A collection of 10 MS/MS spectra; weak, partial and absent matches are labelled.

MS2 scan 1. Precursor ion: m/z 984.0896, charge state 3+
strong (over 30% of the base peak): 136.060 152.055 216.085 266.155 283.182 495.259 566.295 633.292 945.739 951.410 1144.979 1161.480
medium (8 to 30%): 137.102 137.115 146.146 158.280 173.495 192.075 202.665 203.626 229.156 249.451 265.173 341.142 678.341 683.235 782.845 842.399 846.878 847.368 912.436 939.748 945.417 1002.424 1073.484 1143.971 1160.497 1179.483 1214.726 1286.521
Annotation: -
Putative peptide: no peptide assigned

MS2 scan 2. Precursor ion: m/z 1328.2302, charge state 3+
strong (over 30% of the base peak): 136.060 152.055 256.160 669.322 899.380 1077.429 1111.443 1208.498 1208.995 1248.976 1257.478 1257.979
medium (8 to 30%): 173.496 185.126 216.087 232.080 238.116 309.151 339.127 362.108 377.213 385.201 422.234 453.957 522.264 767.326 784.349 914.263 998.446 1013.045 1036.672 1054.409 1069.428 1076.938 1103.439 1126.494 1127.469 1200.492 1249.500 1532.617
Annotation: -
Putative peptide: no peptide assigned

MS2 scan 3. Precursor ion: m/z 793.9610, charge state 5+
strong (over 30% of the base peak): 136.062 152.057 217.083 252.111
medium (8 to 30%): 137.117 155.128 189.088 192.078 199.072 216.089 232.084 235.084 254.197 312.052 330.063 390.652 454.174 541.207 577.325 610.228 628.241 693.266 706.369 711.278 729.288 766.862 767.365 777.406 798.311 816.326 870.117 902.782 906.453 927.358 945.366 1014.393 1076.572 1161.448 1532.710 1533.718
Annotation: -
Putative peptide: no confident match

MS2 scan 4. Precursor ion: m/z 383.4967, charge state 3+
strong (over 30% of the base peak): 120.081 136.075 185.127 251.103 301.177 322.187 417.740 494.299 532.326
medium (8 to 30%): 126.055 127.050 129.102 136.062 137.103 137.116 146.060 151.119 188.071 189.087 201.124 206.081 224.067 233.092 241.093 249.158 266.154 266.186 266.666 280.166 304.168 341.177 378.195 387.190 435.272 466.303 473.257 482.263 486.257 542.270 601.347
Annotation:
y1	185.127
y2	322.187
y3	435.272
y4	532.326
y4 2+	266.666
y5-H3PO4	601.347
y5-H3PO4 2+	301.177
a2	251.103
imm. Y	136.075
Putative peptide: DYGNS(+79.97)PLHR(+10.01), 0.99
Mass error: -0.4 ppm
Matched intensity: 48%
Species: Homo sapiens

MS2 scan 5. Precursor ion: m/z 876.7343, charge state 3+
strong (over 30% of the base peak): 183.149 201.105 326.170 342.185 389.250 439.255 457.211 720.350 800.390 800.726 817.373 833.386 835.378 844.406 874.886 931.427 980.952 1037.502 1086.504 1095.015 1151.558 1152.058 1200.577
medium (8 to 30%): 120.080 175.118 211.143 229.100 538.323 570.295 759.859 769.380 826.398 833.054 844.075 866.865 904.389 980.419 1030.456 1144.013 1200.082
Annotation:
y1	175.118
y3	389.250
y6	720.350
y7	835.378
y17 2+	980.419
y19 2+	1086.504
y20 2+	1144.013
y22 3+	833.054
b2	229.100
b3	342.185
b4	457.211
b5	570.295
y7-H2O	817.373
y8-H3PO4	904.389
y14-H3PO4 2+	759.859
y16-H3PO4 2+	874.886
y17-H3PO4 2+	931.427
y18-H3PO4 2+	980.952
y19-H3PO4 2+	1037.502
y20-H3PO4 2+	1095.015
y22-H3PO4 2+	1200.082
a2	201.105
precursor-H3PO4 3+	844.075
int(PI-CO)	183.149
int(PI)	211.143
int(PID)	326.170
int(PIDL)	439.255
int(PIDLV)	538.323
y22 3+ isotope	833.386
y22-H3PO4 2+ isotope	1200.577
Putative peptide: MPIDLVIDDREGGSKS(+79.97)DSEDITR, 0.80; MPIDLVIDDREGGS(+79.97)KSDSEDITR, 0.15
Species: Homo sapiens

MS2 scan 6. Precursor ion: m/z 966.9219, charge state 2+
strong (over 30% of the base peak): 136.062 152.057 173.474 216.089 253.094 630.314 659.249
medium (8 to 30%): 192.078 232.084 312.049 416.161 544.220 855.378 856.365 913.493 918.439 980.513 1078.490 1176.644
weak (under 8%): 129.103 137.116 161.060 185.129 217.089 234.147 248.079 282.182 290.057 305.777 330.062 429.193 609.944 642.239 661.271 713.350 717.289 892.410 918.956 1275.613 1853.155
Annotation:
y1	185.129
y6	630.314
y10	1078.490
b2	253.094
b3	416.161
b4	544.220
b5	659.249
b7	855.378
y7-H3PO4	713.350
y10-H3PO4	980.513
y12-H3PO4	1176.644
int(HYQ)	429.193
Putative peptide: DHYQDPVPGIT(+79.97)PSSSSR(+10.01), 0.98
Mass error: +0.1 ppm
Matched intensity: 33%
Species: Homo sapiens

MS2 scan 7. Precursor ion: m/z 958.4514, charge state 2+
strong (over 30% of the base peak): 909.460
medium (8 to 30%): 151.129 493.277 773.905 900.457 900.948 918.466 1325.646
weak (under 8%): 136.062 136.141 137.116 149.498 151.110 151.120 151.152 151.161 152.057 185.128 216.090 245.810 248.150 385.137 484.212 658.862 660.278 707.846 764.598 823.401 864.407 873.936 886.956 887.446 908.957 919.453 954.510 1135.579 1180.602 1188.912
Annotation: -
Putative peptide: not identified

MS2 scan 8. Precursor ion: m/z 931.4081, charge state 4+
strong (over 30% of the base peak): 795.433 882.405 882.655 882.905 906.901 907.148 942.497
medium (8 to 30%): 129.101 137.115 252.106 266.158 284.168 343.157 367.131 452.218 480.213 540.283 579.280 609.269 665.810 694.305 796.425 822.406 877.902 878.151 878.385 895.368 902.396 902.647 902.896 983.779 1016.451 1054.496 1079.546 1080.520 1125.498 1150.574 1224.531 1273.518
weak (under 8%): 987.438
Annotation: -
Putative peptide: unassigned

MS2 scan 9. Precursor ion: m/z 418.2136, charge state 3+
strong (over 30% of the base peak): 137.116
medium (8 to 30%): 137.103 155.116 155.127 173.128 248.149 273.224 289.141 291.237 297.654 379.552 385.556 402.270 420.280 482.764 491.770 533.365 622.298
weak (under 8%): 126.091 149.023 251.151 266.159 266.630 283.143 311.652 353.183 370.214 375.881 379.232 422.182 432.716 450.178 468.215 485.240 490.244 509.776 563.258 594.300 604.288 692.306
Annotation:
y1	155.127
y2	291.237
y3	420.280
y4	533.365
y6 2+	379.232
y1-H2O	137.116
y2-H2O	273.224
y3-H2O	402.270
b5-H3PO4	485.240
b6-H3PO4	622.298
b6-H3PO4 2+	311.652
b8-H3PO4 2+	432.716
precursor-H3PO4 3+	385.556
Putative peptide: S(+79.97)LTNSHLEK(+8.01)K(+8.01), 0.65; SLTNS(+79.97)HLEK(+8.01)K(+8.01), 0.20; SLT(+79.97)NSHLEK(+8.01)K(+8.01), 0.15
Species: Homo sapiens

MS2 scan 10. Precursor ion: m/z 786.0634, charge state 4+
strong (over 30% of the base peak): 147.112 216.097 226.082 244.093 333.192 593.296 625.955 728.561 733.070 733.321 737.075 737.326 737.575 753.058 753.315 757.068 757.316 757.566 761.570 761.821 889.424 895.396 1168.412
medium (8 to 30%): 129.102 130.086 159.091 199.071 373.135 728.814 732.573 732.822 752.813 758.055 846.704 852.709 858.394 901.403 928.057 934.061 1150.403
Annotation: -
Putative peptide: unassigned

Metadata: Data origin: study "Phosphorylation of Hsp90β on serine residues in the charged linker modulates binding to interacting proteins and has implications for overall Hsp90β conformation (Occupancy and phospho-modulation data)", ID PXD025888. Source species: Homo sapiens. Instrument of acquisition: Orbitrap Fusion.